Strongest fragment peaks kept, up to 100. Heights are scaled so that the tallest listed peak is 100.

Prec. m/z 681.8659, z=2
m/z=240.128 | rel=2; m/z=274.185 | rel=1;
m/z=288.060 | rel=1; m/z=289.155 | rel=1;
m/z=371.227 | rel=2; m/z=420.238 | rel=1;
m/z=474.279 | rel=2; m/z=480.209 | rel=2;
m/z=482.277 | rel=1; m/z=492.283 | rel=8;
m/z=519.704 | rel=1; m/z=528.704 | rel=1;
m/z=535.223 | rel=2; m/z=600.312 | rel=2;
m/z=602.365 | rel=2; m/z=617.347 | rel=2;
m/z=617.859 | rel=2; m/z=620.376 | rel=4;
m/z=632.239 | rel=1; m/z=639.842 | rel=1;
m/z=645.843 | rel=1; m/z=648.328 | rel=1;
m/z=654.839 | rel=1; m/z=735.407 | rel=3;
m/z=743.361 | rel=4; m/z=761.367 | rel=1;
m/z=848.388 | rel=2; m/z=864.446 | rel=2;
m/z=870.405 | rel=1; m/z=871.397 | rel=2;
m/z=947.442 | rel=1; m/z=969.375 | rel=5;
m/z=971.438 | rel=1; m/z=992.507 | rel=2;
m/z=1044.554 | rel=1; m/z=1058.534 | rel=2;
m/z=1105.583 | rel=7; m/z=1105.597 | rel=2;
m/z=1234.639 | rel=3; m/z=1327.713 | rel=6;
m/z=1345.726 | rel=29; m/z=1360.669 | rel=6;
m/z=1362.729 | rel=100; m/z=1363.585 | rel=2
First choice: EKLQEDKPTFK (99%)
Modifications: none
Chemical formula: C61H99N15O20
Precursor error: -1.3 ppm
Share of listed intensity explained: 61%
Cleavages seen: 7 of 10
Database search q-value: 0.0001
Neutral mass: 1361.717 Da
Order not fixed by the main ion series: P8-K11
What each peak is: 1362.729 parent, 492.283 y4, 1105.583 y9, 743.361 b6, 620.376 y5, 735.407 y6, 602.365 y5-H2O, 992.507 y8, 864.446 y7, 617.347 y10++, 371.227 b3, 474.279 y4-H2O

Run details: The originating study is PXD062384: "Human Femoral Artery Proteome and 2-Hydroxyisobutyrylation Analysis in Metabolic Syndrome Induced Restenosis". In terms of species, the sample is from Homo sapiens. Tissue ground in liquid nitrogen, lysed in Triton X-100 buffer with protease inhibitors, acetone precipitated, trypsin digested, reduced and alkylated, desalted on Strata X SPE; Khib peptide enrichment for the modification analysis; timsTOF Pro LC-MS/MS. Proteins were subjected to digestion with trypsin. Acquisition was done on timsTOF Pro. Processing: isotope clusters collapsed and converted to charge 1; other peaks left as measured.